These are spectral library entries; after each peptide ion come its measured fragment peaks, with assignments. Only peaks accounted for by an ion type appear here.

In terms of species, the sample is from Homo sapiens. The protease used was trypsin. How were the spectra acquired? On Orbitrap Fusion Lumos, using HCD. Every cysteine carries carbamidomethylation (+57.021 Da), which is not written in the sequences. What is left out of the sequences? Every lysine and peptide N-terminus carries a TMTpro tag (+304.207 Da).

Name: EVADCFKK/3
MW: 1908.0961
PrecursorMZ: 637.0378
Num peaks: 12
305.214 406 whole tag
434.256 591 b1
451.320 999 y1
533.325 277 b2
595.863 414 y4++
604.362 228 b3
688.895 139 y6++
719.388 647 b4
729.898 140 b7++
738.429 209 y7++
879.417 214 b5
1026.486 156 b6
How sure: confident

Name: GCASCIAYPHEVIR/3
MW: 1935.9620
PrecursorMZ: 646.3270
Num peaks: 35
136.075 205 immonium Y
175.118 119 y1
207.123 31 internal-PH-CO
235.118 155 internal-PH
267.108 49 internal-HE
305.214 54 whole tag
327.189 178 y5++
362.236 32 b1
364.161 75 internal-PHE
366.176 93 internal-HEV
375.716 147 y6++
387.270 89 y3
463.229 84 internal-PHEV
516.313 146 y4
522.266 196 b2
565.307 42 a3
576.313 43 internal-PHEVI
593.303 225 b3
652.341 32 a4
653.371 153 y5
662.324 194 b4-H2O
680.335 222 b4
733.397 76 y6-NH3
750.423 999 y6
812.370 120 a5
822.354 66 b5-H2O
840.364 502 b5
913.486 339 y7
925.455 46 a6
953.447 118 b6
984.522 496 y8
1024.484 192 b7
1097.606 120 y9
1257.636 69 y10
1344.663 44 y11
How sure: confident